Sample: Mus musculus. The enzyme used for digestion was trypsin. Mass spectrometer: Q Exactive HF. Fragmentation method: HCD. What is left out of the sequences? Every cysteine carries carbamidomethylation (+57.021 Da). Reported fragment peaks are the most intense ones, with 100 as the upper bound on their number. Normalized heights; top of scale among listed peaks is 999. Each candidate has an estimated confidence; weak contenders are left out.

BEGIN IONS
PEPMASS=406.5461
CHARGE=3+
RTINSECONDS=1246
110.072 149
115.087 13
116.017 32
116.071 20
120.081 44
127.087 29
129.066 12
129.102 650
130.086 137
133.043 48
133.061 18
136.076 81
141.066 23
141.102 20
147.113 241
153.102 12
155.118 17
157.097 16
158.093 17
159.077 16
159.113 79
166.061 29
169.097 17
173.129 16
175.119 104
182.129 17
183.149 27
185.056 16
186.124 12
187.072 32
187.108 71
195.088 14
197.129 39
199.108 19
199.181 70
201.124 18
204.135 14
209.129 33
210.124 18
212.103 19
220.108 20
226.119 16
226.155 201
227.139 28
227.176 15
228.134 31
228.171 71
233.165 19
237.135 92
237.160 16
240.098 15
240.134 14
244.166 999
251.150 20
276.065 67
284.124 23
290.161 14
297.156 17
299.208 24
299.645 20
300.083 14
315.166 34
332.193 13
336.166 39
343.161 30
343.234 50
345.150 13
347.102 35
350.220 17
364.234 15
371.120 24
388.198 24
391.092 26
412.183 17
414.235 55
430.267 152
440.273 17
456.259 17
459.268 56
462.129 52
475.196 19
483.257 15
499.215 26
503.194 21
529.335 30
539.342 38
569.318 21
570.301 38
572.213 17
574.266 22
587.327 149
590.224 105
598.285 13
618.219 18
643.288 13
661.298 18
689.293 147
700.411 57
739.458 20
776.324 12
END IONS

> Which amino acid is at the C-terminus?
Lysine (K).

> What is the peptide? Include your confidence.
VKADCDVSVPK
Estimated confidence: almost certain

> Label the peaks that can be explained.
y(1) at 147.113, y(2) at 244.166, y(3) at 343.234, y(4) at 430.267, y(5) at 529.335, b(2) at 228.171, b(3) at 299.208, b(4) at 414.235, b(5) at 574.266, b(6) at 689.293, b(6)^2 at 345.150, y(1)-18 at 129.102, y(1)-17 at 130.086, y(2)-18 at 226.155, y(2)-17 at 227.139, b(3)-18^2 at 141.102, b(4)-17^2 at 199.108, a(6) at 661.298, KAD internal at 315.166, ADC internal at 347.102, DCD internal at 391.092, ADCD internal at 462.129, KADC internal at 475.196, Imm-C(cam) at 133.043